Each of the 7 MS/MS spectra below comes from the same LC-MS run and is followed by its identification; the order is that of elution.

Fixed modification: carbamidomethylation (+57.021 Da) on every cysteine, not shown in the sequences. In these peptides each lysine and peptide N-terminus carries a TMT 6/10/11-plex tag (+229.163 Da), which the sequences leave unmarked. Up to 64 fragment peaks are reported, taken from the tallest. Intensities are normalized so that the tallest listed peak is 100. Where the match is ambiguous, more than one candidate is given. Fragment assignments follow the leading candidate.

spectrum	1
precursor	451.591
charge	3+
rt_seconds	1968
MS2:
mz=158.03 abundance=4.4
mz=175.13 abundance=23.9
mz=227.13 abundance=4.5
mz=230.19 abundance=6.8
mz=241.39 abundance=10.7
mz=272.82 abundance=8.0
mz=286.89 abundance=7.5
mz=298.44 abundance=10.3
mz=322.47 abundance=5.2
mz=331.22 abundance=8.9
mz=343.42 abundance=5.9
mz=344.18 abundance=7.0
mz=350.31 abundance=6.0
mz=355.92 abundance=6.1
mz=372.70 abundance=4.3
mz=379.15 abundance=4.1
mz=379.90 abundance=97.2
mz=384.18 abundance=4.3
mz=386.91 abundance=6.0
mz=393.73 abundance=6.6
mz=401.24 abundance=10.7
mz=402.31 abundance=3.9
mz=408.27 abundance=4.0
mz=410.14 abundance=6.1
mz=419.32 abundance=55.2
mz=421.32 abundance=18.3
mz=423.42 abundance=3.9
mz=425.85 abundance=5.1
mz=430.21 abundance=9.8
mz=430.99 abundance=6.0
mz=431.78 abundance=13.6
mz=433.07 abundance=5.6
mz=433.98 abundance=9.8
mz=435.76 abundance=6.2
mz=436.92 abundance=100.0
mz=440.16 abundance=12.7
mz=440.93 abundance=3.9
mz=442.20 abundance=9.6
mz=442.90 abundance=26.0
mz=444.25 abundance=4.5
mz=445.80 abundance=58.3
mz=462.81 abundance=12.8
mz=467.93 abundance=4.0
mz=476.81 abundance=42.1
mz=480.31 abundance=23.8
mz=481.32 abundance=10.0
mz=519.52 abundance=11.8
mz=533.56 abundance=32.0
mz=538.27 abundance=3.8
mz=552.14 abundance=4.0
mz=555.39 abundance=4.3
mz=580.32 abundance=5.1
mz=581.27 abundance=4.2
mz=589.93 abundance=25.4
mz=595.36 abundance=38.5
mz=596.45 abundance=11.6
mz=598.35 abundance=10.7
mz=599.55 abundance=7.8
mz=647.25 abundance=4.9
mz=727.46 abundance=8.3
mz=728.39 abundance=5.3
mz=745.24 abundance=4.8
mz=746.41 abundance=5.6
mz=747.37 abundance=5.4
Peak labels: y1+ +R 175.13, y3+ +II 401.24, y4+ +H 538.27, y5+ +G 595.36, y5++ 298.44, b5++ 379.90, b6++ +G 408.27, b7++ +H 476.81, b8++ +I 533.56, b9++ +I 589.93, precursor-H2O+++ 445.80, y3+ M+1 402.31, y5+ M+1 596.45
Peptide matches:
* RGEADGHIIR - 99%
PTMs: only the fixed ones
Bond coverage: 5 of 9

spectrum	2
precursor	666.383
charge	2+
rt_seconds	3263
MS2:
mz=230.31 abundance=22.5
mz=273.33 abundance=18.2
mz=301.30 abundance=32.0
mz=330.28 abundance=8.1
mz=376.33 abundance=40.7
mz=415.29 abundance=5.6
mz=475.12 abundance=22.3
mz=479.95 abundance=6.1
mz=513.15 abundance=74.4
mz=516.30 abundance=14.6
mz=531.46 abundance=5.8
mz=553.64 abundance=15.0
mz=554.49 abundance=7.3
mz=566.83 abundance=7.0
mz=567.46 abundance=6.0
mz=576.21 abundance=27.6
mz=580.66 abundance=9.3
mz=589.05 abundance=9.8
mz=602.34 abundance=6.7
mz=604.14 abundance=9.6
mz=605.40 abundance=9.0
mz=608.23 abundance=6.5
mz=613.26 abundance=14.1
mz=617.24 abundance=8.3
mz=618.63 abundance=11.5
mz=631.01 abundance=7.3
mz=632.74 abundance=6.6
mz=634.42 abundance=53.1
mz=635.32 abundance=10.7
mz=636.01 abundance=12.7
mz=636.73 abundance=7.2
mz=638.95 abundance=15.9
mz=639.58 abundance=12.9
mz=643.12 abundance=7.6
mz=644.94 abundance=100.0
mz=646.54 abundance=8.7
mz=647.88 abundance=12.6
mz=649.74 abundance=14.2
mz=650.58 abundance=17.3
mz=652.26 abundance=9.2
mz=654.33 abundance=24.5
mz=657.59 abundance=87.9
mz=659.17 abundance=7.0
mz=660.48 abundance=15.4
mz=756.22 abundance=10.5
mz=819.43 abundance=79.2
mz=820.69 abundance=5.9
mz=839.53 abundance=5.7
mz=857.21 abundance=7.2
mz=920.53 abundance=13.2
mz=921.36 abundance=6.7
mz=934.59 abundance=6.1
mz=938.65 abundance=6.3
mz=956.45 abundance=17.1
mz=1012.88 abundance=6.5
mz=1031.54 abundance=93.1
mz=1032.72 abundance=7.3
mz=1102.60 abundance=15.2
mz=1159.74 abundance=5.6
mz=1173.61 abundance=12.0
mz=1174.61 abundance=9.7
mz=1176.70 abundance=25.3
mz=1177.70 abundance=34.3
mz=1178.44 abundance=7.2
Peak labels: y1+ +K 376.33, y2+ +V 475.12, y3+ +T 576.21, y5+ +NE 819.43, y6+ +D 934.59, y7+ +P 1031.54, y7++ 516.30, b1+ +A 301.30, b3+ +PD 513.15, b5+ +NE 756.22, b6+ +T 857.21, b7+ +V 956.45, b6-H2O+ 839.53, a1+ 273.33, precursor-H2O++ 657.59, y7+ M+1 1032.72
Peptide matches:
* APDNETVK - 99%
PTMs: only the fixed ones
Bond coverage: 6 of 7

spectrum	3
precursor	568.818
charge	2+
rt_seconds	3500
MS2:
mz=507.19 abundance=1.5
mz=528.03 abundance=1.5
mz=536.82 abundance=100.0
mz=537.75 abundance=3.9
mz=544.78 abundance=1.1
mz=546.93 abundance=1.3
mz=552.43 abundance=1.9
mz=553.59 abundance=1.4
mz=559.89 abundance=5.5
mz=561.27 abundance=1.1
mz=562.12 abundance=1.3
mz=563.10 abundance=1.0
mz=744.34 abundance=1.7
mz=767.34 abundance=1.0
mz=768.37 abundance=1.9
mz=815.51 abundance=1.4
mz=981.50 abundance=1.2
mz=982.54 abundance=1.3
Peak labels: precursor-H2O++ 559.89
Peptide matches:
* TQTIAAM(+15.99)R - 90%
PTMs: oxidation on M7
Bond coverage: 0 of 7

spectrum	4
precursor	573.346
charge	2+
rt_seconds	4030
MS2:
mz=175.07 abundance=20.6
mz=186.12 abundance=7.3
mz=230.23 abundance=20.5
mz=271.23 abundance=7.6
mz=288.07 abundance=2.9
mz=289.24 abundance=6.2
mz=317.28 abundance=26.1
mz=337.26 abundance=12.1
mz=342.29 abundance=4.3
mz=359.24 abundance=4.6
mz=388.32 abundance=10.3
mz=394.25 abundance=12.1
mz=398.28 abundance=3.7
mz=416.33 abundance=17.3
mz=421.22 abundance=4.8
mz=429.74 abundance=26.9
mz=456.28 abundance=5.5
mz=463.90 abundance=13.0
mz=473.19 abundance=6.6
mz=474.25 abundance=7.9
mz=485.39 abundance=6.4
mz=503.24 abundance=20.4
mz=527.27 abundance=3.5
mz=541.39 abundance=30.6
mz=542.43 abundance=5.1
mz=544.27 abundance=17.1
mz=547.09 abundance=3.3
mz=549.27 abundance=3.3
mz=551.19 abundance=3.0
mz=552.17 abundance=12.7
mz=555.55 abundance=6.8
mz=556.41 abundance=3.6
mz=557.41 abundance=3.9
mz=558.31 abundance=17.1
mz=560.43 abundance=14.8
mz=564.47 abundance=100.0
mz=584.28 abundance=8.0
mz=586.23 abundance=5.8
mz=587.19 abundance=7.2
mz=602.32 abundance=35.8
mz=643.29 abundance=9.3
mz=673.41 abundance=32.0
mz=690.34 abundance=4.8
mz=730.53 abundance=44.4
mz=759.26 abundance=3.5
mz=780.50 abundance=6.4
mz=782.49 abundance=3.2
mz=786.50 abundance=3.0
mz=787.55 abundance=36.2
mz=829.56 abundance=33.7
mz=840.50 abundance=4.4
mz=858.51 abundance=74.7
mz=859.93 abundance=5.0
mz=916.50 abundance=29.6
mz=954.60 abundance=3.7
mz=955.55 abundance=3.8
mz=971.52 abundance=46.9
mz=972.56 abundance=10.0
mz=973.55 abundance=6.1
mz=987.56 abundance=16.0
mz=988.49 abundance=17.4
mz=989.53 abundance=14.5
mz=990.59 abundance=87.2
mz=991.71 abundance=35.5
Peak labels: y1+ +R 175.07, y2+ +I 288.07, y3+ +A 359.24, y4+ +N 473.19, y5+ +A 544.27, y6+ +V 643.29, y7+ +S 730.53, y8+ +V 829.56, b1+ +S 317.28, b2+ +V 416.33, b3+ +S 503.24, b4+ +V 602.32, b5+ +A 673.41, b6+ +N 787.55, b7+ +A 858.51, b8+ +I 971.52, y2-NH3+ 271.23, y3-NH3+ 342.29, y4-NH3+ 456.28, y5-NH3+ 527.27, b2-H2O+ 398.28, b3-H2O+ 485.39, b4-H2O+ 584.28, b7-H2O+ 840.50, b8-NH3+ 954.60, a1+ 289.24, a2+ 388.32, precursor-H2O++ 564.47, b8+ M+1 972.56
Peptide matches:
* SVSVANAIR - 99%
PTMs: only the fixed ones
Bond coverage: 8 of 8

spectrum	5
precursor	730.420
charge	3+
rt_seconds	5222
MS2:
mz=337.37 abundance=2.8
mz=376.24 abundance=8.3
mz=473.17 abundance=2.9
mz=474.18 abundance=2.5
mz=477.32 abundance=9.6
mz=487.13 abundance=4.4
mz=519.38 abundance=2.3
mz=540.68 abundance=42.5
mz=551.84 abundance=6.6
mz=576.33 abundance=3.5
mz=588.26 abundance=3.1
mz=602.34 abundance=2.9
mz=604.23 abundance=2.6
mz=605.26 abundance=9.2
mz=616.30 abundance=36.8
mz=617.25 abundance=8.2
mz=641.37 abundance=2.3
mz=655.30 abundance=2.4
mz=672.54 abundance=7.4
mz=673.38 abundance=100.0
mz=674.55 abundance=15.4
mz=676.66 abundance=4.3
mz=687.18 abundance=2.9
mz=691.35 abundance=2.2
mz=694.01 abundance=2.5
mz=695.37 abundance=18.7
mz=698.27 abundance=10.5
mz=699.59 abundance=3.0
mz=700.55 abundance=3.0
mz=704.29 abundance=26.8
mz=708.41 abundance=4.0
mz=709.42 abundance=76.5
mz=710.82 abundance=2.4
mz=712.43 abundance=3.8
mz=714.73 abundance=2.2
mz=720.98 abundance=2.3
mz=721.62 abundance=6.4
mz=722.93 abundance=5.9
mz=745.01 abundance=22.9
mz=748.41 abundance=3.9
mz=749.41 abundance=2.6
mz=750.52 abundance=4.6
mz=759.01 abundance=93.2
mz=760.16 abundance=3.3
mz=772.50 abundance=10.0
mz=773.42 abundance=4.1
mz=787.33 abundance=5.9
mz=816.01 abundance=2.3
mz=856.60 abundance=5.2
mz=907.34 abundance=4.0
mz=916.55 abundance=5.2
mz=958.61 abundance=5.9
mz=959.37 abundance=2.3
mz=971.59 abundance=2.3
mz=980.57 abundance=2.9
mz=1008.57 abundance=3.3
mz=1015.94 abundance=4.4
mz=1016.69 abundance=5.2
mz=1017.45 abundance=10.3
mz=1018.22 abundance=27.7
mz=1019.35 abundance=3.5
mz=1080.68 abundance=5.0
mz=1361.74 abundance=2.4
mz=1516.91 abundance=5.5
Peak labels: y1+ +K 376.24, y2+ +T 477.32, y3+ +V 576.33, y4+ +P 673.38, y4++ 337.37, y5+ +V 772.50, y6+ +W 958.61, y8++ +KE 722.93, y11++ +EEE 916.55, b2+ +QE 487.13, b5++ +EEK 551.84, b7++ +EW 709.42, b8+ +V 1516.91, b8++ 759.01, a3+ 588.26, b3+ or b6++ 616.30, y4+ M+1 674.55, y5+ M+1 773.42
Peptide matches:
* QEEEKEWVPVTK - 99%
PTMs: only the fixed ones
Bond coverage: 10 of 11

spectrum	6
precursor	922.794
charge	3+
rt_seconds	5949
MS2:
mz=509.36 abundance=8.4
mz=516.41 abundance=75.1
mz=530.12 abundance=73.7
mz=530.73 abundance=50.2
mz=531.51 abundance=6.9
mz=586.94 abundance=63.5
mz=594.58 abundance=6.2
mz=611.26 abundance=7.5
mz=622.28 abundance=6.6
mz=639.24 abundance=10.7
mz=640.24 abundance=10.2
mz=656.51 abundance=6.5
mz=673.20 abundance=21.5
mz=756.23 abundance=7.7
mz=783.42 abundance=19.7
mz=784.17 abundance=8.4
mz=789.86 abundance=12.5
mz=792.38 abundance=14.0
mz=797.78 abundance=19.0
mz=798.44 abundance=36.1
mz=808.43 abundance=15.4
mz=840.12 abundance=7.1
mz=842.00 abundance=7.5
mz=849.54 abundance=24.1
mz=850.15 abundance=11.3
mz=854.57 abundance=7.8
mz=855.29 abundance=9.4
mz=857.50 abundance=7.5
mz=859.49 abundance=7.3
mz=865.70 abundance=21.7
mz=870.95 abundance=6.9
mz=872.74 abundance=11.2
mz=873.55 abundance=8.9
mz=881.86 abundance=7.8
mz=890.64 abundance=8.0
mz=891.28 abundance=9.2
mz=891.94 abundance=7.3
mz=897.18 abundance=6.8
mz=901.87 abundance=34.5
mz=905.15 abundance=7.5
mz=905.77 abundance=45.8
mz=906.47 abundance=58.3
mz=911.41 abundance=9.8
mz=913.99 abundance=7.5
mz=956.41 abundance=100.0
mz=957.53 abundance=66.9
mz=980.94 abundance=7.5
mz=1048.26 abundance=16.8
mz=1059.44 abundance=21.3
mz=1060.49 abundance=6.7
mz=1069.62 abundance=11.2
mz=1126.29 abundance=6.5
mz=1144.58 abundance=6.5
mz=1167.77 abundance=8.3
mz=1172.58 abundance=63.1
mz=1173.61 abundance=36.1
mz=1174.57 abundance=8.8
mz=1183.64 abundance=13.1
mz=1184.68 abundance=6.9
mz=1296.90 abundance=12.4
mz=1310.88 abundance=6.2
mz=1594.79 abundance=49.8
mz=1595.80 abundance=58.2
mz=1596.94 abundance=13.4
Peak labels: y6+ 673.20, y8+ +AD 859.49, y9+ +P 956.41, y10+ +I 1069.62, y11+ +N 1183.64, y15+ 1594.79, y15++ 797.78, y16++ +I 854.57, y21++ 1126.29, b3+ +GND 516.41, b5+ +YE 808.43, b8+ +GGH 1059.44, b8++ 530.12, b9+ +I 1172.58, b9++ 586.94, b13++ 792.38, b14++ +N 849.54, b15++ +I 905.77, y6-NH3+ 656.51, y17-H2O++ 913.99, b15-H2O++ 897.18, b17-H2O++ 980.94, a9+ 1144.58, b13-H2O++ or y22-H2O+++ 783.42, b23++ or y12+ 1296.90, y9+ M+1 957.53, b8+ M+1 1060.49, b9+ M+1 1173.61, y11+ M+1 1184.68, y15+ M+1 1595.80
Peptide matches:
* GNDYEGGHIPNSLNIPADQLAGER - 99%
PTMs: only the fixed ones
Bond coverage: 9 of 23

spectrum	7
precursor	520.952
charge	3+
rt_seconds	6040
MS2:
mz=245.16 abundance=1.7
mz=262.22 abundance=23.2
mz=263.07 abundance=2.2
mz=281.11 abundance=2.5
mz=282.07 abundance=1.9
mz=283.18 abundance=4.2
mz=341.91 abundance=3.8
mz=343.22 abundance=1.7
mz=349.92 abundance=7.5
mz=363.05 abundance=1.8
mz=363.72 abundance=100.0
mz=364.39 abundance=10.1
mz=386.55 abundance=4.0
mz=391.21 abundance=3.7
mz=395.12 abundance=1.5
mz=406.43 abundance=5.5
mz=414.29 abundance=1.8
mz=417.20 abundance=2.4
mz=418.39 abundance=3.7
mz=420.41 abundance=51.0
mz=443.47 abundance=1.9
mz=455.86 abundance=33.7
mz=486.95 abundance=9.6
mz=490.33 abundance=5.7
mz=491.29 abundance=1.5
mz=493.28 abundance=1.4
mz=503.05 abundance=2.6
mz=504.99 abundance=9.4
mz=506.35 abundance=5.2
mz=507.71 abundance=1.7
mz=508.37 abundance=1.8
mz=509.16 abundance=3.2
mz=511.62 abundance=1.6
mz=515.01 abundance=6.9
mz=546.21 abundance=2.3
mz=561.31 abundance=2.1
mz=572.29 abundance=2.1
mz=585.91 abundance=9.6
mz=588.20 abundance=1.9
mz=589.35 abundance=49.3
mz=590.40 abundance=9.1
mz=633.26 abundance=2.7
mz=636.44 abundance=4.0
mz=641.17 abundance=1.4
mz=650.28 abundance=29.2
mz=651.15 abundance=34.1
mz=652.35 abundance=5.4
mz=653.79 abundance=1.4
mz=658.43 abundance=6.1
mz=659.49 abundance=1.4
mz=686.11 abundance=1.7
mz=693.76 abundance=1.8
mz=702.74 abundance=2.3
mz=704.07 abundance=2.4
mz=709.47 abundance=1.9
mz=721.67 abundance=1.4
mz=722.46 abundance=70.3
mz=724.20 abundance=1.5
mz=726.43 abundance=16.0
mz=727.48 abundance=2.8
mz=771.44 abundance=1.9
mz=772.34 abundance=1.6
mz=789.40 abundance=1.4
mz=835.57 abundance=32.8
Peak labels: y2+ +SR 262.22, y3+ +E 391.21, y5+ +EM 651.15, y6+ +A 722.46, y7+ +L 835.57, y7++ 418.39, y8++ +H 486.95, b2+ +IF 490.33, b3+ +V 589.35, b4+ +H 726.43, b4++ 363.72, b5++ +L 420.41, b6++ +A 455.86, b8++ +EM 585.91, b9++ +E 650.28, a3+ 561.31, b2+ M+1 491.29, b3+ M+1 590.40, y5+ M+1 652.35, b4+ M+1 727.48
Peptide matches:
* IFVHLAEMESR - 99%
PTMs: only the fixed ones
Bond coverage: 7 of 10

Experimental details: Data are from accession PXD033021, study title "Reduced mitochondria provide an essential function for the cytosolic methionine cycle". Sample origin: Paratrimastix pyriformis. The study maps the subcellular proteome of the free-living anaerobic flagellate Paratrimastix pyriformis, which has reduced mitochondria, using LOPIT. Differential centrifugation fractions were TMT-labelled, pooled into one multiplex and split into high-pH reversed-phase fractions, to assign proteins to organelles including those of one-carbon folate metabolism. Sample conditions: material: cells; tmt channels: differential centrifugation subcellular fractions (LOPIT). Protease used: trypsin. Peptides were fragmented with CID and the spectra were recorded on Orbitrap Fusion. Expect fragment mass errors of up to 0.5 m/z.